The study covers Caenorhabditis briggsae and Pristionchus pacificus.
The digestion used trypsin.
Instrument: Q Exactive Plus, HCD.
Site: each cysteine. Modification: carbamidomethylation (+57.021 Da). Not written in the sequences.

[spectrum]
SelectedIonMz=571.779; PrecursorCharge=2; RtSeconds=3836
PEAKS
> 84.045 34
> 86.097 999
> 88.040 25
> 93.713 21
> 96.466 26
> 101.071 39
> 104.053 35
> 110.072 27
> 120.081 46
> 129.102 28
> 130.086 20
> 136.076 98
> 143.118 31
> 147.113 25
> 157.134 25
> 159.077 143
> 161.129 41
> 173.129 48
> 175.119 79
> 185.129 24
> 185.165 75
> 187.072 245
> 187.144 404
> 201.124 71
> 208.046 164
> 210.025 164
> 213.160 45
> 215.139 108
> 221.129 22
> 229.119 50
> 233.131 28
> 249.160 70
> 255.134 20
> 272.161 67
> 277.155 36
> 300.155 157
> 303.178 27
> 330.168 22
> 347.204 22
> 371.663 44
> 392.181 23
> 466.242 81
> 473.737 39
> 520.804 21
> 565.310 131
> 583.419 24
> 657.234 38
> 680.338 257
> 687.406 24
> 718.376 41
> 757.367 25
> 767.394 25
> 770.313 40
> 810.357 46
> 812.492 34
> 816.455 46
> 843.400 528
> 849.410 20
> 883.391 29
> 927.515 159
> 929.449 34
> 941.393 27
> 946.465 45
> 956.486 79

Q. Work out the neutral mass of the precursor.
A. 1141.543 Da = 2 × (m/z − 1.00728).

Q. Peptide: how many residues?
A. It contains 9 residues.

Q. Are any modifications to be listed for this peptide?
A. None.

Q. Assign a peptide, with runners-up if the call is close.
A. DAIYDVYQR, probability 99%

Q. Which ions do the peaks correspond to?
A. 84.045 [Q-NH3 immonium] | 86.097 [L/I immonium] | 88.040 [a1] | 101.071 [Q immonium] | 136.076 [Y immonium] | 157.134 [internal-AI-CO] | 159.077 [a2] | 175.119 [y1] | 185.129 [internal-AI] | 187.072 [b2] | 249.160 [internal-IY-CO] | 272.161 [a3] | 277.155 [internal-IY] | 300.155 [b3] | 303.178 [y2] | 392.181 [internal-IYD] | 466.242 [y3] | 565.310 [y4] | 680.338 [y5] | 843.400 [y6] | 956.486 [y7]
Further peaks fit a co-eluting peptide: M[+15.9949]DEHQIPMEELATR [z=3] - 347.204 [y3] | 657.234 [b5] | 718.376 [y6] | 770.313 [b6] | 849.410 [y7] | 946.465 [y8]